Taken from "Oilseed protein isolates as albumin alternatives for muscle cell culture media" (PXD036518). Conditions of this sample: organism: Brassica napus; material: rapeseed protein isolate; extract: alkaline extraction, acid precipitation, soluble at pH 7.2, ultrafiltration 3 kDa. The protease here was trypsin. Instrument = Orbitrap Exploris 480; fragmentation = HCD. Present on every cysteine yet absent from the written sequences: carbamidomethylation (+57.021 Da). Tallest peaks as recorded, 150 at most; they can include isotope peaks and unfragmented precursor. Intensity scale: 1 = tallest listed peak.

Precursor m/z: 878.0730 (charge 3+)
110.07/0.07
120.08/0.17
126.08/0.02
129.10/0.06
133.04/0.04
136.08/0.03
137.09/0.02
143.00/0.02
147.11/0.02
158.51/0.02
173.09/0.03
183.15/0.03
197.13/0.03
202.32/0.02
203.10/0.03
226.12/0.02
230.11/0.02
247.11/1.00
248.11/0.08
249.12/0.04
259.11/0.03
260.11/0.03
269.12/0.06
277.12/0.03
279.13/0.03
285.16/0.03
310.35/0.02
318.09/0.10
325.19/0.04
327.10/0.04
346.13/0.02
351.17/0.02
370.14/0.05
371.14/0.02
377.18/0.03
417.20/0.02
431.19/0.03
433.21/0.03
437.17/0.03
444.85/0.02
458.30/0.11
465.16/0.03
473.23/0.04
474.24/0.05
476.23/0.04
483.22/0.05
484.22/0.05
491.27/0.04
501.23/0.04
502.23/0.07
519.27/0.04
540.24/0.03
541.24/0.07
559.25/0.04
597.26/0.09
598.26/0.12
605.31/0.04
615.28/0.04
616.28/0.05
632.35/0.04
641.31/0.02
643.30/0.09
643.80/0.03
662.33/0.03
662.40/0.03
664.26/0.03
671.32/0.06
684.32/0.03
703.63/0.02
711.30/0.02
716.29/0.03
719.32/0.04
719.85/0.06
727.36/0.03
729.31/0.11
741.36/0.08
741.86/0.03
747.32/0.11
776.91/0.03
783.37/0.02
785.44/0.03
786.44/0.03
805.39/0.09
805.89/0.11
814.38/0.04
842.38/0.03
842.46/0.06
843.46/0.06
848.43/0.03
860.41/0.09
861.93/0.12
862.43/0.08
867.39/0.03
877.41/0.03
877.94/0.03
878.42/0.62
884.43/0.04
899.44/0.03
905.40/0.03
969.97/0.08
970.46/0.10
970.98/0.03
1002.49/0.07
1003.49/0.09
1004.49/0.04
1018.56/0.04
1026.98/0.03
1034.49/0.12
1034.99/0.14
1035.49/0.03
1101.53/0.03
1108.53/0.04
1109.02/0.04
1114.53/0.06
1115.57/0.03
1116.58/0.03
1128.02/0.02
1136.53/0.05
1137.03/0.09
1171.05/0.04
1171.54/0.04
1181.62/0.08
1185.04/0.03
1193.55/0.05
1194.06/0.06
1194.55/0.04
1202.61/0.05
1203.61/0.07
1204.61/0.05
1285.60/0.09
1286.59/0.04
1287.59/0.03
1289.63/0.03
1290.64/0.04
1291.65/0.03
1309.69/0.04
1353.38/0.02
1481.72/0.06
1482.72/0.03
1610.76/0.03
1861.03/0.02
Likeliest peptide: GNPIHLTDEHGNPVQLTDEFGNPM [0.99]
Mods: none | Error: -2.0 ppm | Bonds covered: 13 of 23 | Measured neutral mass: 2631.197 Da
Ions assigned: immonium H = 110.07, immonium F = 120.08, y2 = 247.11, y2 M+1 = 248.11, b3 = 269.12, internal NPI = 325.19, internal TDE = 346.13, a5 = 491.27, b5 = 519.27, b6 = 632.35, b12(2+) = 643.30, b12(2+) M+1 = 643.80, b14(2+) = 741.36, b14(2+) M+1 = 741.86, b15(2+) = 805.39, b15(2+) M+1 = 805.89, b8 = 848.43, b16(2+) = 861.93, b16(2+) M+1 = 862.43, b18(2+) = 969.97, b18(2+) M+1 = 970.46, b19(2+) = 1034.49, b19(2+) M+1 = 1034.99, b19(2+) M+2 = 1035.49, b10 = 1114.53, b21-NH3(2+) = 1128.02, b21(2+) = 1136.53, b21(2+) M+1 = 1137.03, b22-NH3(2+) = 1185.04, b22(2+) = 1193.55, b22(2+) M+1 = 1194.06, b22(2+) M+2 = 1194.55, b12 = 1285.60, b12 M+1 = 1286.59, b12 M+2 = 1287.59, b14 = 1481.72, b14 M+1 = 1482.72